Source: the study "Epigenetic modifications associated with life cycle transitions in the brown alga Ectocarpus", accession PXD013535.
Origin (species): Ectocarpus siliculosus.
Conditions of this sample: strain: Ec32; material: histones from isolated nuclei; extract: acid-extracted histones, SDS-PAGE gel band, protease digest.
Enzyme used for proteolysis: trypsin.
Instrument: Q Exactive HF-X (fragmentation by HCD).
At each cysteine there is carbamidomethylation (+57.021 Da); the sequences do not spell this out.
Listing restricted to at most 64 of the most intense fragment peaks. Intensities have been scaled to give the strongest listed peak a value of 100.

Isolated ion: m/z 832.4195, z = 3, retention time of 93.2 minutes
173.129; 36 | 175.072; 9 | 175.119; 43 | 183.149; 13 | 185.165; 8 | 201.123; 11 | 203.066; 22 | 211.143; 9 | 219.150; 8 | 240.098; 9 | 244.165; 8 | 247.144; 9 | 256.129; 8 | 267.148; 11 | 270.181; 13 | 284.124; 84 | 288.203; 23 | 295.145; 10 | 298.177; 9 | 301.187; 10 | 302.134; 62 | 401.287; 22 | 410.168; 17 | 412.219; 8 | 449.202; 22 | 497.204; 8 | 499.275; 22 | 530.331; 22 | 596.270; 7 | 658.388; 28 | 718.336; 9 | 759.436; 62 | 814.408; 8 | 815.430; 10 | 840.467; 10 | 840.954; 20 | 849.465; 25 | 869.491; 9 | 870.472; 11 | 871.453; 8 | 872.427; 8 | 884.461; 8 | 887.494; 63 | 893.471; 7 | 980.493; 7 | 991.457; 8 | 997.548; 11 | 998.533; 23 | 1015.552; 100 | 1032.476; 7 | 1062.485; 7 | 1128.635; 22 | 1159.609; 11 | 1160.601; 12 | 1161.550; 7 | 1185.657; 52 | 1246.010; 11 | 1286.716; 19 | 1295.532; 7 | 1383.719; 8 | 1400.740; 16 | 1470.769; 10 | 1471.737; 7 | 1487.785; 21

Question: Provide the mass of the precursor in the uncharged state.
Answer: 2494.237 Da, from (m/z − 1.00728) × 3.

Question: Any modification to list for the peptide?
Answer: No modifications to list.

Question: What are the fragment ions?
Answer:
mz,ion
175.119,y1 +R
288.203,y2 +I
401.287,y3 +L
530.331,y4 +E
658.388,y5 +Q
759.436,y6 +T
887.494,y7 +Q
1015.552,y8 +Q
1128.635,y9 +I
1185.657,y10 +G
1286.716,y11 +T
1400.740,y12 +N
1487.785,y13 +S
849.465,y15^2 +PL
203.066,b2 +DS
302.134,b3 +V
449.202,b4 +F
596.270,b5 +F
869.491,y7-H2O
870.472,y7-NH3
997.548,y8-H2O
998.533,y8-NH3
499.275,y8-H2O^2
1383.719,y12-NH3
840.954,y15-NH3^2
884.461,y16-NH3^2
284.124,b3-H2O
175.072,a2
173.129,LS-CO internal
183.149,PL-CO internal
201.123,LS internal
211.143,PL internal
219.150,VF-CO internal
247.144,VF internal
267.148,FF-CO internal
295.145,FF internal
298.177,SPL internal
410.168,FFD internal
412.219,PLSN internal
497.204,FFDS internal

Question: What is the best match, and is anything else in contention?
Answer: DSVFFDSPLSNTGIQQTQELIR (almost certain, 99%)

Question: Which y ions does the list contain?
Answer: y1, y2, y3, y4, y5, y6, y7, y8, y9, y10, y11, y12, y13 and y15.

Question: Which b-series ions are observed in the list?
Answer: b2, b3, b4 and b5.

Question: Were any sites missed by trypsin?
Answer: None.